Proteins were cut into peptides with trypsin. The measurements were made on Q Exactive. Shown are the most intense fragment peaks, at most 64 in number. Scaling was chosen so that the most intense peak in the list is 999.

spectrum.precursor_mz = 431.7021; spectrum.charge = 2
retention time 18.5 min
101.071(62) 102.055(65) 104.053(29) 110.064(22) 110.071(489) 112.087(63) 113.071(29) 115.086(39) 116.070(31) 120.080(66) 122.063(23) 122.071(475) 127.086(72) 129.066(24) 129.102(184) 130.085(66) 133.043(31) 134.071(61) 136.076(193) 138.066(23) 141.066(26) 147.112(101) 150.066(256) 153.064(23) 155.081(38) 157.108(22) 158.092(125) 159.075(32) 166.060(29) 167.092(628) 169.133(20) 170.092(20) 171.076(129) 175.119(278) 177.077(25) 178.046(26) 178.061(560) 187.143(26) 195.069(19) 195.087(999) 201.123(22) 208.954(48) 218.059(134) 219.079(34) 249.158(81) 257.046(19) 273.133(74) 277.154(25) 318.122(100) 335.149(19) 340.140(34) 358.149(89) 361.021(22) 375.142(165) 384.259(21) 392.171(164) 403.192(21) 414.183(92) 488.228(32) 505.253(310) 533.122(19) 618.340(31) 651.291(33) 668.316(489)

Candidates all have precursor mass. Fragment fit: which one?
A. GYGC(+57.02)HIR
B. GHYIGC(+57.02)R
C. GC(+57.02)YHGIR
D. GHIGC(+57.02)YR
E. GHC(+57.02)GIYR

GHYIGC(+57.02)R, labeled B. The matched b and y ions number 2 for A, 8 for B, 3 for C, 4 for D and 4 for E.

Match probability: 99%
Fragment assignments: {"H immonium": 110.071, "R-NH3 immonium": 112.087, "C(cam) immonium": 133.043, "Y immonium": 136.076, "y1-H2O": 157.108, "y1-NH3": 158.092, "a2": 167.092, "y1": 175.119, "b2-H2O": 177.077, "b2": 195.087, "int GC(+57.02)": 218.059, "int YI-CO": 249.158, "int YI": 277.154, "y2-NH3": 318.122, "y2": 335.149, "b3-H2O": 340.140, "b3": 358.149, "y3-NH3": 375.142, "y3": 392.171, "y6++": 403.192, "y4-NH3": 488.228, "y4": 505.253, "y5-NH3": 651.291, "y5": 668.316}